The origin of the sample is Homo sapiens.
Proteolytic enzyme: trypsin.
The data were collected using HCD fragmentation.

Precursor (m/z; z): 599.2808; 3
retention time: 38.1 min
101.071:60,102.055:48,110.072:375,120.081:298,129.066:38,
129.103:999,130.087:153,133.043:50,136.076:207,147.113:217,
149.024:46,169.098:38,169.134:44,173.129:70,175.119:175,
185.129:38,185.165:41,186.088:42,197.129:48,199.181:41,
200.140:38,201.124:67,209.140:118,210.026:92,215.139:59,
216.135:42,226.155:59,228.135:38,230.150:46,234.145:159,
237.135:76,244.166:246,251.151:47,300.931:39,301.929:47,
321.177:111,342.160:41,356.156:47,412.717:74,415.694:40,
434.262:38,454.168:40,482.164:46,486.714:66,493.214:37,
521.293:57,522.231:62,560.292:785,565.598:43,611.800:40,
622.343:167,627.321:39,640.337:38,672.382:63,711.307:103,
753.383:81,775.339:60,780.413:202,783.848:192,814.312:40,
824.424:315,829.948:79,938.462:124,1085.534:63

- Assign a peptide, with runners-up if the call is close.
    TKDNDHFNAMTSLSSK (confidence 0.99)

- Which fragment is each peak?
  110.072 is imm H, 120.081 is imm F, 129.103 is y1-H2O+, 130.087 is y1-NH3+, 147.113 is y1+, 216.135 is y2-H2O+, 230.150 is b2+, 234.145 is y2+, 321.177 is y3+, 356.156 is b6++, 412.717 is y8++, 434.262 is y4+, 482.164 is int(DNDH), 486.714 is b8++, 521.293 is y5+, 522.231 is b9++, 565.598 is y15+++, 611.800 is y11++, 622.343 is y6+, 711.307 is b6+, 753.383 is y7+, 775.339 is y14-NH3++, 783.848 is y14++, 824.424 is y8+, 938.462 is y9+, 1085.534 is y10+